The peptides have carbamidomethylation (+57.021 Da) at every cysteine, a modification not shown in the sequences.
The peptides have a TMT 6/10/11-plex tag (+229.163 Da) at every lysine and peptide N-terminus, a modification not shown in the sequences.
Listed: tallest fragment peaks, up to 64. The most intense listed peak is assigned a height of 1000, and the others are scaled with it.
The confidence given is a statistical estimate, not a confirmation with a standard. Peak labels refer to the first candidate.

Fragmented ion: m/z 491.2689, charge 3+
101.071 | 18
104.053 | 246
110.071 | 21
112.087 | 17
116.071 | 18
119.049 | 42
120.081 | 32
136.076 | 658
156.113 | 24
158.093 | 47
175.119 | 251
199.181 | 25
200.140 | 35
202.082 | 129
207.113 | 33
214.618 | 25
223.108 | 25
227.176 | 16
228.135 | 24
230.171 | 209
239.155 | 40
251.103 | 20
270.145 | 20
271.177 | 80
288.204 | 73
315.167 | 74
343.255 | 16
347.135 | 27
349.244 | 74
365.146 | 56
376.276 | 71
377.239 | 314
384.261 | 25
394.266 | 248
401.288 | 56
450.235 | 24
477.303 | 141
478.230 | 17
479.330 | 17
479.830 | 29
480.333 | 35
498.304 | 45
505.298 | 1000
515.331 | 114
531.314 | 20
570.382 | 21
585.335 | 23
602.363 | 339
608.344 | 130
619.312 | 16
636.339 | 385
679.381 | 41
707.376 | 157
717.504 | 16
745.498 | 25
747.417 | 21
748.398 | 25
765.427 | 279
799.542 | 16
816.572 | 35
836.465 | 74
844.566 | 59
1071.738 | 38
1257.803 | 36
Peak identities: 175.119: y1 +R; 288.204: y2 +L; 401.288: y3 +L; 515.331: y4 +N; 602.363: y5 +S; 765.427: y6 +Y; 836.465: y7 +A; 377.239: b1 +F; 505.298: b2 +Q; 636.339: b3 +M; 707.376: b4 +A; 158.093: y1-NH3; 271.177: y2-NH3; 384.261: y3-NH3; 498.304: y4-NH3; 585.335: y5-NH3; 747.417: y6-H2O; 748.398: y6-NH3; 619.312: b3-NH3; 349.244: a1; 477.303: a2; 608.344: a3; 679.381: a4; 199.181: internal LL-CO; 200.140: internal NL-CO; 202.082: internal SN; 223.108: internal YS-CO; 227.176: internal LL; 228.135: internal NL; 251.103: internal YS; 315.167: internal SNL; 347.135: internal YSN-H2O; 365.146: internal YSN; 478.230: internal YSNL; 101.071: immonium Q; 104.053: immonium M; 112.087: immonium R-NH3; 120.081: immonium F; 136.076: immonium Y; 230.171: cleaved tag
Assignment: FQMAYSNLLR
Chance of being right: 99%
Formula: C64[13C]4H107N16[15N]O17S; Mass error: -0.5 ppm; Explained intensity: 85%; Backbone bonds with an ion: 9 of 9; Protein match: Signal recognition particle 14 kDa protein (SRP14, P37108); Neutral mass: 1470.785 Da; Stretches of unproven order: none

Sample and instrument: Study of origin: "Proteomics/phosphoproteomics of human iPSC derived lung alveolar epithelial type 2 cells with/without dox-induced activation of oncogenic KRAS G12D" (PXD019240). Derived from Homo sapiens. Sample conditions: strain: iPSC line with NKX2-1 GFP and SFTPC tdTomato reporters; material: iPSC-derived alveolar epithelial type 2 cells; genotype: doxycycline-inducible KRAS G12D in AAVS1; extract: whole proteome; tmt mix: doxycycline vs vehicle. The proteins underwent trypsin digestion. The instrument in this experiment was Q Exactive HF-X. The peak lists were processed by MaxQuant, which moves fragments of known charge to their 1+ m/z.